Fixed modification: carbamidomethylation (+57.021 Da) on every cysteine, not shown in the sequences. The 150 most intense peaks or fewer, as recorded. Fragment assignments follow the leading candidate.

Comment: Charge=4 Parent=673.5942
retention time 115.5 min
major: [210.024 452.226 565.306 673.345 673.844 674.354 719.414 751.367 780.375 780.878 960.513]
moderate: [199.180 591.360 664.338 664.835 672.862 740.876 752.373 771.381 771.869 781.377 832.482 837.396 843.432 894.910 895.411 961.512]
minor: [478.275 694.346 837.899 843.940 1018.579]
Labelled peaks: 452.226: y3 +NYR; 565.306: y4 +I; 694.346: y5 +E; 751.367: y6 +G; 780.375: y14 2+; 837.396: y15 2+ +N; 894.910: y16 2+ +D; 478.275: b4; 591.360: b5 +I; 719.414: b6 +Q; 843.432: b15 2+; 771.869: y14-NH3 2+; 199.180: a2; 752.373: y6 isotope; 780.878: y14 2+ isotope; 781.377: y14 2+ 2nd isotope; 837.899: y15 2+ isotope; 843.940: b15 2+ isotope; 895.411: y16 2+ isotope
Proposed sequence: LINHIQLADNPGRNEPGTGEINYR
Reliability: 90%
Not ruled out: none
Chemical formula: C115H183N37O38 | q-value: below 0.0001 | From protein: Hydroxypyruvate isomerase (hyi, Q88F02) | Position in protein: 199-222 | Taxon: Pseudomonas putida | Observed mass: 2690.348 Da | Residues whose order the peaks leave open: L1-H4, L7-A8, P11-E15, P16-T18, N22-R24

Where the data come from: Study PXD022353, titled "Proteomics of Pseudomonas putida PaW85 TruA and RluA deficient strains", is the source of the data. The sample was taken from Pseudomonas putida KT2440. Experimental condition: strain: PaW85 (KT2440 isogenic); material: whole cells; genotype: wild type; medium: M9 glucose + casamino acids; time: mid-log phase. Cleaved with trypsin. Instrument of acquisition: LTQ Orbitrap XL.